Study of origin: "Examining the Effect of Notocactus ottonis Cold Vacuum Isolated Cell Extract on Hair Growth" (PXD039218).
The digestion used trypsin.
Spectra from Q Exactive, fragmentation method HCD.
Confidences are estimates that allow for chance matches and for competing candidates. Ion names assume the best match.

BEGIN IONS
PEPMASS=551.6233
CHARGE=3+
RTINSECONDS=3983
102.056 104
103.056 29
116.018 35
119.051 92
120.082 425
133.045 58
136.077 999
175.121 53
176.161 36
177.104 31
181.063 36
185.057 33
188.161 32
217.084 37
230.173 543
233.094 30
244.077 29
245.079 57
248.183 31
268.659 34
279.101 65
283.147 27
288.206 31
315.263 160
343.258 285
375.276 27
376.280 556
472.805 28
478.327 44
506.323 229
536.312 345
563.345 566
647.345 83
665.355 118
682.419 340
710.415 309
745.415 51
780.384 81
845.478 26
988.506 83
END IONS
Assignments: y1 at 376.280, y2 at 536.312, y2++ at 268.659, y3 at 665.355, y4 at 780.384, b1 at 343.258, b2 at 506.323, b3 at 563.345, b4 at 710.415, b6 at 988.506, y3-H2O at 647.345, a1 at 315.263, a2 at 478.327, a4 at 682.419, internal-DE-CO at 217.084, internal-DE at 245.079, internal-YD at 279.101, imm(E) at 102.056, imm(F) at 120.082, imm(C(cam)) at 133.045, imm(Y) at 136.077, tag ion at 230.173
Proposed peptides:
* (+229.16)-IYGFYDEC(+57.02)K(+229.16)	high, 99%
Mods: a TMT 6/10/11-plex tag on the N-terminus, carbamidomethylation on C8 and a TMT 6/10/11-plex tag on K9
Monoisotopic mass: 1651.8322 Da
Order taken from the database: none